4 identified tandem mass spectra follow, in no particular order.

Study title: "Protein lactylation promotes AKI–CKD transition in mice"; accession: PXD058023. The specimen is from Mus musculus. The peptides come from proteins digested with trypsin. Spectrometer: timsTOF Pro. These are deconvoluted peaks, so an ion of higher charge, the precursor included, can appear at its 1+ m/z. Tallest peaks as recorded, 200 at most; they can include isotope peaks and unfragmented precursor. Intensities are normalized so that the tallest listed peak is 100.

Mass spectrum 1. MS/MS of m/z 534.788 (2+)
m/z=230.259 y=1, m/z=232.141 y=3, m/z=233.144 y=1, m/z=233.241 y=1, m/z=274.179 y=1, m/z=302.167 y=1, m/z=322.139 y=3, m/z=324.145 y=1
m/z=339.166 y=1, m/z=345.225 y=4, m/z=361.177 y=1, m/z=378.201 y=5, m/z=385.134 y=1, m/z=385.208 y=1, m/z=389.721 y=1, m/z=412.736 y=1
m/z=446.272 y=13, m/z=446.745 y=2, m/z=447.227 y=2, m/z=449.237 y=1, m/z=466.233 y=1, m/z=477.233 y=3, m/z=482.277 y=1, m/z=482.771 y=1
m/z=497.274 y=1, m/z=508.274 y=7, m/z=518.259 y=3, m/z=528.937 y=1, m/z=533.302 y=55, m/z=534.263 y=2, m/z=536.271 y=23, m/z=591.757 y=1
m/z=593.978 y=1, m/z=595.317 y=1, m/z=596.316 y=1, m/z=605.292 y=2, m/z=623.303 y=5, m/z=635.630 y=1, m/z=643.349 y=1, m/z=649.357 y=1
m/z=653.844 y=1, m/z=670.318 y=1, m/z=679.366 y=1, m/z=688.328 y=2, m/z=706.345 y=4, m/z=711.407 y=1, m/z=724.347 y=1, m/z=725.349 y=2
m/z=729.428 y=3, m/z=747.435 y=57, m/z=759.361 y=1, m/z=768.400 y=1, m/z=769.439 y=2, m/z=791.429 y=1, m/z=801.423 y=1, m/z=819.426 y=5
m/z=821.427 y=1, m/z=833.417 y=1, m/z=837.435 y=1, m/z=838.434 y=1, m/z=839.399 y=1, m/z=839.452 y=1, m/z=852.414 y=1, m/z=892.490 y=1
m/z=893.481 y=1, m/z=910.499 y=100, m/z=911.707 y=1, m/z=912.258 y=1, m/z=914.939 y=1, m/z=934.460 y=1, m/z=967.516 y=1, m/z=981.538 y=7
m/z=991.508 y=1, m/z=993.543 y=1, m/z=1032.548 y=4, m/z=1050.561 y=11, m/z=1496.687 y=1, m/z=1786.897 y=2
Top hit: SAYK[hydroxyisobutyryl]STIGR (0.90)
Taxon: Mus musculus
Peak assignments: 232.141 = y(2)+; 233.144 = y(2)+ M+1; 322.139 = b(3)+; 345.225 = y(3)+; 378.201 = internal YK[hydroxyisobutyryl]; 446.272 = y(4)+; 446.745 = y(7)-H2O++; 449.237 = internal AYK[hydroxyisobutyryl]; 518.259 = b(4)-H2O+; 536.271 = internal AYK[hydroxyisobutyryl]S; 605.292 = b(5)-H2O+; 623.303 = b(5)+; 706.345 = b(6)-H2O+; 724.347 = b(6)+; 729.428 = y(6)-H2O+; 747.435 = y(6)+; 819.426 = b(7)-H2O+; 837.435 = b(7)+; 892.490 = y(7)-H2O+; 910.499 = y(7)+; 981.538 = y(8)+

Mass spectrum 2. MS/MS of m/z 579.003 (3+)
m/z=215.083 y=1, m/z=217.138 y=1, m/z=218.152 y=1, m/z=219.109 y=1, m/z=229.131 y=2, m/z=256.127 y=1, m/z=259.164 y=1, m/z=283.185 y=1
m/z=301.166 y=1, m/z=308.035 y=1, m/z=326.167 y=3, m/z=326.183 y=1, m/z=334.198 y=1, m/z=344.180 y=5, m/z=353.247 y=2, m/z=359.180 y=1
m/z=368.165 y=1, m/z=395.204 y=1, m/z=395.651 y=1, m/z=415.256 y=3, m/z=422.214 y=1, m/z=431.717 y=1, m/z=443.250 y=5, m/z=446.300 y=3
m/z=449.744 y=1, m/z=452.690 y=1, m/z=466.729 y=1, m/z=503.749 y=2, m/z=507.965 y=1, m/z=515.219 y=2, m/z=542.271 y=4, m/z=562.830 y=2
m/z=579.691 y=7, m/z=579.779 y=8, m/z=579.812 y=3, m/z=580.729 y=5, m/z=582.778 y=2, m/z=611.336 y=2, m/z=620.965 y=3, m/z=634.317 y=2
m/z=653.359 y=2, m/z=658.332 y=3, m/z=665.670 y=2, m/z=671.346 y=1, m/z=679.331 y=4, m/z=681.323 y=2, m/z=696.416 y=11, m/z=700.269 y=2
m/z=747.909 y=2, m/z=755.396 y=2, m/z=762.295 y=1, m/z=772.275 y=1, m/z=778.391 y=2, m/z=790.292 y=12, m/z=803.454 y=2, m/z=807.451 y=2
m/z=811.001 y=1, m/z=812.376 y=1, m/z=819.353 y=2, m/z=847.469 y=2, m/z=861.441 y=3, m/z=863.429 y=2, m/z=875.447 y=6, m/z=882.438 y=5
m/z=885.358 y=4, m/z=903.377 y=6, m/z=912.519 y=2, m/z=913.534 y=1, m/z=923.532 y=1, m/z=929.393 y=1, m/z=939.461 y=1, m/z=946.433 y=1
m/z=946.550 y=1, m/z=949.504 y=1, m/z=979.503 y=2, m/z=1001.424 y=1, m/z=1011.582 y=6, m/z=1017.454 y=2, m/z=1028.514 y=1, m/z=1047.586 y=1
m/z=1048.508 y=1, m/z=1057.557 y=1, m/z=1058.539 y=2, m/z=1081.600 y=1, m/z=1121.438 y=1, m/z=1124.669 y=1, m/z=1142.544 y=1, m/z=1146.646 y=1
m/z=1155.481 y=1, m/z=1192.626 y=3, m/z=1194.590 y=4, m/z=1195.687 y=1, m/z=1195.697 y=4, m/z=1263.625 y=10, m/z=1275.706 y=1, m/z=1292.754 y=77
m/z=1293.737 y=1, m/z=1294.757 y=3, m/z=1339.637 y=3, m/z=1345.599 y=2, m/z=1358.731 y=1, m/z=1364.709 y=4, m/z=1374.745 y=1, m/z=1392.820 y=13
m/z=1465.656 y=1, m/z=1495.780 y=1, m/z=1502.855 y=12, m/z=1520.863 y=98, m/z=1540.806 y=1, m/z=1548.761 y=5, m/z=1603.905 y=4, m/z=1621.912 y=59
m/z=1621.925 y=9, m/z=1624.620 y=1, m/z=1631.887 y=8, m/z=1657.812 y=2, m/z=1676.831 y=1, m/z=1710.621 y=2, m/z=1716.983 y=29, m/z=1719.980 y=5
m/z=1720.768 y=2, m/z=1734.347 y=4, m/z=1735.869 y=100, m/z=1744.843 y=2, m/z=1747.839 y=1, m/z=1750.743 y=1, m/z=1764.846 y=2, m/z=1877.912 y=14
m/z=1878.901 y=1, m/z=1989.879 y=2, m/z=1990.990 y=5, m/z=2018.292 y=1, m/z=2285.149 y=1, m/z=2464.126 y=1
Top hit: LTEVPALVHK[hydroxyisobutyryl]DTVVK (0.85)
Taxon: Mus musculus
Peak assignments: 326.167 = b(3)-H2O+; 344.180 = b(3)+; 415.256 = a(4)+; 443.250 = b(4)+; 446.300 = y(4)+; 562.830 = y(9)++; 611.336 = b(6)+; 696.416 = y(12)++; 912.519 = y(7)+; 1011.582 = y(8)+; 1124.669 = y(9)+; 1195.697 = y(10)+; 1292.754 = y(11)+; 1502.855 = y(13)-H2O+; 1520.863 = y(13)+; 1603.905 = y(14)-H2O+; 1621.912 = y(14)+

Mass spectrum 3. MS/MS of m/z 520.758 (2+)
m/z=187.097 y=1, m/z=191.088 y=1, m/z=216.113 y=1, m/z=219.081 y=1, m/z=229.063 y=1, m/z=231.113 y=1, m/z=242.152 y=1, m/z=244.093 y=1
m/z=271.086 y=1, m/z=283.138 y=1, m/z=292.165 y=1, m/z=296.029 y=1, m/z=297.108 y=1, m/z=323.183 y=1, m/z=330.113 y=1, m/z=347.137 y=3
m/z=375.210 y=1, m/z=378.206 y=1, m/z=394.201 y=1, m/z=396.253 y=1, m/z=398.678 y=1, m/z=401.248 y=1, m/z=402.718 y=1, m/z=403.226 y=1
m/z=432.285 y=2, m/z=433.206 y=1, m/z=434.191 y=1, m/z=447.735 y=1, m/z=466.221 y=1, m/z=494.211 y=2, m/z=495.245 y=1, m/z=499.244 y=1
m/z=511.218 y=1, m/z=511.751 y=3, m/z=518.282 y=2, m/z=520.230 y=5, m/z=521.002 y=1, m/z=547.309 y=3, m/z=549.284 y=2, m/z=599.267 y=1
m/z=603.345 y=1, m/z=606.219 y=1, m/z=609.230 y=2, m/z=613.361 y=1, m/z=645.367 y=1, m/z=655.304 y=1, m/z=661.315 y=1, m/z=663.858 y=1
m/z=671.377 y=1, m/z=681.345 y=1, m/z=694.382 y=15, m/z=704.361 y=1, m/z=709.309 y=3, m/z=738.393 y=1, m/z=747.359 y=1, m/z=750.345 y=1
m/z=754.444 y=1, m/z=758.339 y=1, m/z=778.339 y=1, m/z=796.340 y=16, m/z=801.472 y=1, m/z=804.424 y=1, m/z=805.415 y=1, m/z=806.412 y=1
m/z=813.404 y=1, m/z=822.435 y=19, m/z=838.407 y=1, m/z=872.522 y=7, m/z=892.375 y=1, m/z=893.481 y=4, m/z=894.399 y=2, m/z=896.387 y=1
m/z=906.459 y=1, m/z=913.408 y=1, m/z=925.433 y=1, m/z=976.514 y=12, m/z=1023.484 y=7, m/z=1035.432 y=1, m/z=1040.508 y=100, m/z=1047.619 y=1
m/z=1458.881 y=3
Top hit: M[Oxidation]AQFDAK[hydroxyisobutyryl]K (0.85)
Taxon: Mus musculus
Peak assignments: 191.088 = a(2)+; 219.081 = b(2)+; 283.138 = b(3)-CH4SO+; 330.113 = b(3)-NH3+; 347.137 = b(3)+; 402.718 = y(6)-H2O++; 432.285 = y(3)+; 494.211 = b(4)+; 511.751 = precursor-H2O++; 547.309 = y(4)+; 609.230 = b(5)+; 694.382 = y(5)+; 804.424 = y(6)-H2O+; 805.415 = y(6)-NH3+; 822.435 = y(6)+; 893.481 = y(7)+; 894.399 = b(7)+; 1040.508 = precursor+

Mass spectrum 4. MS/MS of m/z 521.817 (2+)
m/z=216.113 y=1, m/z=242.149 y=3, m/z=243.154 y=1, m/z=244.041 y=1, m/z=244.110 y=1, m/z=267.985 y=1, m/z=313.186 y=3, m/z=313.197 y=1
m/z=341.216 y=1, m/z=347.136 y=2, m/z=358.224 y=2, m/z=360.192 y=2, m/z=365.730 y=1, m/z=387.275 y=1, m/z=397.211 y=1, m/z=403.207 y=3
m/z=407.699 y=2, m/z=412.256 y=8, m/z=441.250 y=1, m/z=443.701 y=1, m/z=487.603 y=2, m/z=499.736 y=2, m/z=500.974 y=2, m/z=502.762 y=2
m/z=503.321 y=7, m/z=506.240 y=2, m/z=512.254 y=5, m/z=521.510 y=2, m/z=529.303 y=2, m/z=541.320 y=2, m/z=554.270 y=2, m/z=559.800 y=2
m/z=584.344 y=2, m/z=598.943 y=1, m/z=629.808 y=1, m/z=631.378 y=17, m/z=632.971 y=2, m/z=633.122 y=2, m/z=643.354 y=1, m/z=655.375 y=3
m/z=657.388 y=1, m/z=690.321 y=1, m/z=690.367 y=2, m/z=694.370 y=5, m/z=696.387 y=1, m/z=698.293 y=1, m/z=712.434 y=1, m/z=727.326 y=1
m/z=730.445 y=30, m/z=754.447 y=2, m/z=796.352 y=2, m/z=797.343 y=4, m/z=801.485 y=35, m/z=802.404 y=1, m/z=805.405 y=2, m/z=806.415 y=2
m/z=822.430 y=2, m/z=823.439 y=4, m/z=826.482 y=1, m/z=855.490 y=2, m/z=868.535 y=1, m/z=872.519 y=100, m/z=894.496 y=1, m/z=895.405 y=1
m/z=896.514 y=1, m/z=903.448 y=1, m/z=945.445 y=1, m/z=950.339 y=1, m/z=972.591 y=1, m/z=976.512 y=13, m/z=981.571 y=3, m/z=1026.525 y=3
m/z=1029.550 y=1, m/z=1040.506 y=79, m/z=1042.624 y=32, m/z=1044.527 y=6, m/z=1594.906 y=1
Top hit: AVAAVQK[hydroxyisobutyryl]AAK (0.85)
Taxon: Mus musculus
Peak assignments: 242.149 = b(3)+; 313.186 = b(4)+; 341.216 = internal VAAV; 365.730 = y(6)++; 412.256 = b(5)+; 503.321 = y(4)+; 631.378 = y(5)+; 730.445 = y(6)+; 754.447 = b(7)+; 801.485 = y(7)+; 855.490 = y(8)-NH3+; 872.519 = y(8)+; 896.514 = b(9)+; 1042.624 = precursor+